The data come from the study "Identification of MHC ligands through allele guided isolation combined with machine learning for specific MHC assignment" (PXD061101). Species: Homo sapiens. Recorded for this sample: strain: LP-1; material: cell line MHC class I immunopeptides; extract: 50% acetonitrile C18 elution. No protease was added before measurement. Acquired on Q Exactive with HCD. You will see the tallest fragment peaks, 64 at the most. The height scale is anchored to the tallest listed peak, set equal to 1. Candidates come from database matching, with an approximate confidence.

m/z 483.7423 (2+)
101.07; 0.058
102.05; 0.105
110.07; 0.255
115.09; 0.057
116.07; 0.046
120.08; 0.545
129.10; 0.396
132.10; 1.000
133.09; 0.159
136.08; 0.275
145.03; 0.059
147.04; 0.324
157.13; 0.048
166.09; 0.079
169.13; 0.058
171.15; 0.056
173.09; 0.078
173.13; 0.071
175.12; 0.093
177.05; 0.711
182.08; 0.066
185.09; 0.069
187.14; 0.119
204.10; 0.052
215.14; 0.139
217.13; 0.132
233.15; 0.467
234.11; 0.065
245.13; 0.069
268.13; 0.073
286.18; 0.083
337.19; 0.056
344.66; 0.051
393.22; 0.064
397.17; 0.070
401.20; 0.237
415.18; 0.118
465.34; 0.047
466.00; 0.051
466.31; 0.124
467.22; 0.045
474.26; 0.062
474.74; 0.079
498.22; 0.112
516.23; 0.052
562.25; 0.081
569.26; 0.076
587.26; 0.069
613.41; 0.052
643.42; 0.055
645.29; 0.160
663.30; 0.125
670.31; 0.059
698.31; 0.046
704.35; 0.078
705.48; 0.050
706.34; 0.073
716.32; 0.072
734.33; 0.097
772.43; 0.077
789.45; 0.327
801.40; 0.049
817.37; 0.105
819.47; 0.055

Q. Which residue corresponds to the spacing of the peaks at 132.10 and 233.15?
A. Observed 101.05, residue mass 101.05, matched to threonine (T).

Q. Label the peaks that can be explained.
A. 132.10: y1, 233.15: y2, 245.13: b2, 562.25: b5, 663.30: b6, 734.33: b7, 215.14: y2-H2O, 286.18: y3-H2O, 704.35: y7-H2O, 801.40: y8-H2O, 645.29: b6-H2O, 716.32: b7-H2O, 817.37: b8-H2O, 217.13: a2, 706.34: a7, 474.74: precursor-H2O(2+), 415.18: int. PSTE, 516.23: int. PSTET, 587.26: int. PSTETA, 102.05: Imm-E, 120.08: Imm-F

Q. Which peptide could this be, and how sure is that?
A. FPSTETATL [0.98]

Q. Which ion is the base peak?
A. At m/z 132.10: y1, corresponding to the last residue (L), charge 1+.

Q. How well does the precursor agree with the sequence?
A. The calculated m/z comes out at 483.7426, for an error of -0.5 ppm.

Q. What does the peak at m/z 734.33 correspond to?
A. That's b7 at m/z 734.33, in other words the first 7 residues (FPSTETA), charge 1+.

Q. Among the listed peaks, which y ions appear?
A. y1 and y2.